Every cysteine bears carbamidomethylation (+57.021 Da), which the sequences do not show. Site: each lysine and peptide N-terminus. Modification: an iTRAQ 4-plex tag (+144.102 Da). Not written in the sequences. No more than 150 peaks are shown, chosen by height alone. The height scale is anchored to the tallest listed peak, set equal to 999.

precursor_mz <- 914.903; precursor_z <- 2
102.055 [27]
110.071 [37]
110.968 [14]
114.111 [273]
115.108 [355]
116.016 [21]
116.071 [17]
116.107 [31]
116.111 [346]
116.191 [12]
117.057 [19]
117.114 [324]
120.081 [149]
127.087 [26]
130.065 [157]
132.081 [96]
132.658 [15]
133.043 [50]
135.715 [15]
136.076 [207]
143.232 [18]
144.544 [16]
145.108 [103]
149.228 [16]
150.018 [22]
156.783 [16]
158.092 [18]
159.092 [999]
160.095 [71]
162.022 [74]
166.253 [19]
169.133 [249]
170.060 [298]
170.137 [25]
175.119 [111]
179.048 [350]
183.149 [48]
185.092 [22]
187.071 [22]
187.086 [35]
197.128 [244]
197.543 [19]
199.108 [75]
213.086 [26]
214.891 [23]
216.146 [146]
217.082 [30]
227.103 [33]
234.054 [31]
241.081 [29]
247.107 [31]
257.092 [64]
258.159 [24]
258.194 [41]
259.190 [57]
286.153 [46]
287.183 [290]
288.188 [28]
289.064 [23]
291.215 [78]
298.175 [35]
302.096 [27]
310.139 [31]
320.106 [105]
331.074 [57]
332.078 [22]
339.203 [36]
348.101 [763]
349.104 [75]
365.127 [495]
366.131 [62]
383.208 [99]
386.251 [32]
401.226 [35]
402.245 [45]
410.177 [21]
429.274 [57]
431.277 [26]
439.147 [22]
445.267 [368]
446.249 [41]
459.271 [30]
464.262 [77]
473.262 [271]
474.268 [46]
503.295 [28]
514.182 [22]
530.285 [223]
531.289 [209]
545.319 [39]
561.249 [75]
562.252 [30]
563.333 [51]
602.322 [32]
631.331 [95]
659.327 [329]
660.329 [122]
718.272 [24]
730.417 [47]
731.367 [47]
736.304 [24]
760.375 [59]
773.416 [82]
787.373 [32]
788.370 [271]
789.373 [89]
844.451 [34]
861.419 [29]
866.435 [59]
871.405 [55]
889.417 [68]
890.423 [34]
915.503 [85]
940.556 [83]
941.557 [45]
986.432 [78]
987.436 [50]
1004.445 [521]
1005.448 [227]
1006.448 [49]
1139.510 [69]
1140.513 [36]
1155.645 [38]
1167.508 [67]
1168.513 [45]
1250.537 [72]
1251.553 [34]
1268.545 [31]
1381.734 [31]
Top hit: AAWGEETDYTPVWC
Estimated probability: 99%
Not ruled out: none found
Modified residues: only the fixed ones | Formula: C80[13C]3H113N18[15N]O26S | Monoisotopic mass: 1827.7896 Da | Share of listed intensity explained: 67% | Backbone bonds with an ion: 12 of 13 | Protein's organism: Mus musculus | Observed mass: 1827.791 Da | Cleavage: one end was not made by the enzyme | Stretches of unproven order: P11-V12
Annotated peaks: 102.055 -> imm(E), 114.111 -> reporter, 115.108 -> reporter, 116.107 -> reporter, 116.111 -> reporter, 117.114 -> reporter, 133.043 -> imm(C(cam)), 136.076 -> imm(Y), 145.108 -> whole tag, 159.092 -> imm(W), 160.095 -> imm(W) iso1, 169.133 -> internal PV-CO, 170.137 -> internal PV-CO iso1, 179.048 -> y1, 187.071 -> internal GE, 197.128 -> internal PV, 199.108 -> internal TP, 216.146 -> b1, 217.082 -> internal TD, 258.159 -> internal VW-CO, 259.190 -> a2, 286.153 -> internal VW, 287.183 -> b2, 288.188 -> b2 iso1, 298.175 -> internal TPV, 365.127 -> y2, 366.131 -> y2 iso1, 383.208 -> internal PVW, 445.267 -> a3, 473.262 -> b3, 474.268 -> b3 iso1, 530.285 -> b4, 561.249 -> y4, 562.252 -> y4 iso1, 631.331 -> a5, 659.327 -> b5, 660.329 -> b5 iso1, 760.375 -> a6, 788.370 -> b6, 789.373 -> b6 iso1, 861.419 -> a7, 871.405 -> b7-H2O, 889.417 -> b7, 890.423 -> b7 iso1, 986.432 -> b8-H2O, 987.436 -> b8-H2O iso1, 1004.445 -> b8, 1005.448 -> b8 iso1, 1006.448 -> b8 iso2, 1139.510 -> a9, 1140.513 -> a9 iso1, 1167.508 -> b9, 1168.513 -> b9 iso1, 1250.537 -> b10-H2O, 1268.545 -> b10

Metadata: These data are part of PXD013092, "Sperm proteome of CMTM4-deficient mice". Organism: Mus musculus. Sample conditions: material: sperm; itraq mix: Cmtm4 knockout and wild type. The digest was prepared with trypsin. Instrument used: Q Exactive.